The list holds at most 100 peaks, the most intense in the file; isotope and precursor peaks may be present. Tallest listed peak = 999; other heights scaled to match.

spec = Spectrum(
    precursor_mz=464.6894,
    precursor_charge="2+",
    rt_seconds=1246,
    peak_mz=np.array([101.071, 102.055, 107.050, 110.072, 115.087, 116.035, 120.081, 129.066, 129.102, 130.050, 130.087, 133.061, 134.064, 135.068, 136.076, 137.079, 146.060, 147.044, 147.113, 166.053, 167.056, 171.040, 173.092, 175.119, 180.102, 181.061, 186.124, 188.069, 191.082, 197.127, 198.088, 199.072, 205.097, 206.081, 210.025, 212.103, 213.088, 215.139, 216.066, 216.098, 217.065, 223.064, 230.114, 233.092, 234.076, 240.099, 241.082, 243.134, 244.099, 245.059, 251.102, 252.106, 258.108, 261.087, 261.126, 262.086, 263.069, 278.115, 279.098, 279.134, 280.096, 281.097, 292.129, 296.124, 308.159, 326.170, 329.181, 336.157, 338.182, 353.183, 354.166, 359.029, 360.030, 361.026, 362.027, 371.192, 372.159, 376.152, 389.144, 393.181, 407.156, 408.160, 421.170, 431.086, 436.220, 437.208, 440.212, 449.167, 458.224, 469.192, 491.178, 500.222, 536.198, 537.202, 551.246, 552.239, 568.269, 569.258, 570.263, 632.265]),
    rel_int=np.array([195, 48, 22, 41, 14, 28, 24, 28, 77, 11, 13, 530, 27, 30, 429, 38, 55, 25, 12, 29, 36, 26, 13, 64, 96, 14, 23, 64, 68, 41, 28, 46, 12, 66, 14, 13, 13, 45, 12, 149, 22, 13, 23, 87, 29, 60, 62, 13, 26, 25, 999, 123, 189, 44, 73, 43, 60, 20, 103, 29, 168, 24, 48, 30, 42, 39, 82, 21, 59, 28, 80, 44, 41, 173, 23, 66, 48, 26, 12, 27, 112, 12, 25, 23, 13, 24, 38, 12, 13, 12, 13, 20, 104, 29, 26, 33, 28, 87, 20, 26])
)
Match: DYQELM[+15.9949]N
Confidence in the match: fairly high
Modified residues: oxidation on M6
Theoretical neutral mass: 927.3644 Da
Precursor error: -0.2 ppm
Backbone bonds with an ion: 5 of 6
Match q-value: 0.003
Measured neutral mass: 927.364 Da
Cleavage: one end was not made by the enzyme
What each peak is: [(101.071, "immonium Q"), (102.055, "immonium E"), (116.035, "y1-NH3"), (133.061, "y1"), (134.064, "y1 iso1"), (136.076, "immonium Y"), (137.079, "immonium Y iso1"), (215.139, "EL-CO internal"), (216.098, "y2-CH4SO"), (230.114, "QE-CO internal"), (240.099, "QE-H2O internal"), (243.134, "EL internal"), (251.102, "a2"), (252.106, "a2 iso1"), (258.108, "QE internal"), (261.087, "b2-H2O"), (261.126, "LM[+15.9949] internal"), (262.086, "y2-H2O"), (263.069, "y2-NH3"), (279.098, "b2"), (280.096, "y2"), (281.097, "y2 iso1"), (292.129, "YQ internal"), (329.181, "y3-CH4SO"), (353.183, "QEL-H2O internal"), (371.192, "QEL internal"), (376.152, "y3-NH3"), (389.144, "b3-H2O"), (393.181, "y3"), (407.156, "b3"), (408.160, "b3 iso1"), (421.170, "YQE internal"), (458.224, "y4-CH4SO"), (536.198, "b4"), (537.202, "b4 iso1")]

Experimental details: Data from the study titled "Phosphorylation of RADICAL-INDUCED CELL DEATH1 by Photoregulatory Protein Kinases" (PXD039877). The sample analysed here came from Arabidopsis thaliana. In vitro kinase assay with GST-RCD1 and GST-PPKs; SDS-PAGE, in-gel trypsin digestion, TiO2 phosphopeptide enrichment. The sample: extract: TiO2 phosphopeptide enrichment. Protease for the digest: trypsin. Spectra were acquired by HCD fragmentation; the instrument was Q Exactive HF.